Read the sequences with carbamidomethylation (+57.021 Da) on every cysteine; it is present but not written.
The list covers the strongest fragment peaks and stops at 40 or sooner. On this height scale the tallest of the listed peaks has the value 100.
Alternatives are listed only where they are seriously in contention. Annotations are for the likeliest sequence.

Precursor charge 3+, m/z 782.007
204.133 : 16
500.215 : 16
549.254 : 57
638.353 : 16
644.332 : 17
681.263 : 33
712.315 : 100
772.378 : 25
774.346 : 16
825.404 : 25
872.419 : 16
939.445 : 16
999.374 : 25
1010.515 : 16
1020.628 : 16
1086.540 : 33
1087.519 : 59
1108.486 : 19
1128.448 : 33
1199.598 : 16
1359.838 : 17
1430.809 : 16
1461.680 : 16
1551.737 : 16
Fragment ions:
712.315	y_6
549.254	y_5
825.404	y_7
204.133	y_2
939.445	y_8
1199.598	y_10
1461.680	y_12
Possible peptides: {"CNENYTTDFIFNLYSEEGK": 0.90}
Theoretical neutral mass: 2343.0001 Da
Protein match: ATP-dependent 6-phosphofructokinase, muscle type (Pfkm, P47857)
Protein positions: 631-649
Precursor neutral mass: 2342.999 Da
Order taken from the database: C1-T7, D8-F9, I10-F11, S15-E17, G18-K19

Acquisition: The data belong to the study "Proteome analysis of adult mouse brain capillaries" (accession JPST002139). Sample species: Mus musculus. The study sets up a method to isolate brain capillaries from a single mouse brain for proteomic analysis of the blood-brain barrier. This deposit holds the adult mouse data: brain capillary fractions and whole brain lysates, later compared with neonatal capillary fractions. Sample conditions: time: adult. Proteolysis was carried out with trypsin. Source instrument: TripleTOF 5600.